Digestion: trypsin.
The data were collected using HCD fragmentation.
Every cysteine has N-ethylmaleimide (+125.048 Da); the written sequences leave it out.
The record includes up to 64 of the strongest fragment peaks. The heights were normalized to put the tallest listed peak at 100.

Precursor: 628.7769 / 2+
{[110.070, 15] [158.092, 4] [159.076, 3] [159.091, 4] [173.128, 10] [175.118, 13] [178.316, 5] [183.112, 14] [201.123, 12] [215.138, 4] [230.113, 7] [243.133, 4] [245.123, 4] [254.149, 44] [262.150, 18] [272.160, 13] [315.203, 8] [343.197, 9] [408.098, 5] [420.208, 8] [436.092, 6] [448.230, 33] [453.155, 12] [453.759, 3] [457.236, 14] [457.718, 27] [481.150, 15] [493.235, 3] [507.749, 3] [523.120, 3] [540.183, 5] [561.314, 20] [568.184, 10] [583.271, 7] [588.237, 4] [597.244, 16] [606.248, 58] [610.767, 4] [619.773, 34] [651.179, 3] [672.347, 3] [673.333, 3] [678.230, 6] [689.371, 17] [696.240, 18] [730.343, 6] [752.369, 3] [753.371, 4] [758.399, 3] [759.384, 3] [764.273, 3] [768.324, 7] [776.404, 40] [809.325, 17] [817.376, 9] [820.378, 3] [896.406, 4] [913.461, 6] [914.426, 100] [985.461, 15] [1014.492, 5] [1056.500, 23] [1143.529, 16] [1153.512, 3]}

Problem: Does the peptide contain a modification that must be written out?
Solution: Modifications to report: none.

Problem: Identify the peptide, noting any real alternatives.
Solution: CDHSQLWSR
How sure: high, 99%
Next best: -

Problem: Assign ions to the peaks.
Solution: {"imm. H": 110.070, "y1-NH3+": 158.092, "imm. W": 159.091, "y1+": 175.118, "y2-NH3+": 245.123, "y2+": 262.150, "y3+": 448.230, "a3+": 453.155, "y7++": 457.236, "b3+": 481.150, "a4+": 540.183, "y4+": 561.314, "b4+": 568.184, "p-H2O++": 619.773, "y5-NH3+": 672.347, "b5-H2O+": 678.230, "y5+": 689.371, "b5+": 696.240, "y6-H2O+": 758.399, "y6-NH3+": 759.384, "y6+": 776.404, "b6+": 809.325, "y7+": 913.461}
Apparently also in the isolation window: LSAAPSFYSADK (2+, m/z 628.81): b2+ 201.123, b3+ 272.160, b4+ 343.197, y4+ 420.208, y5+ 583.271, y6+ 730.343, y7+ 817.376, y8+ 914.426, y9+ 985.461, y10+ 1056.500, y11+ 1143.529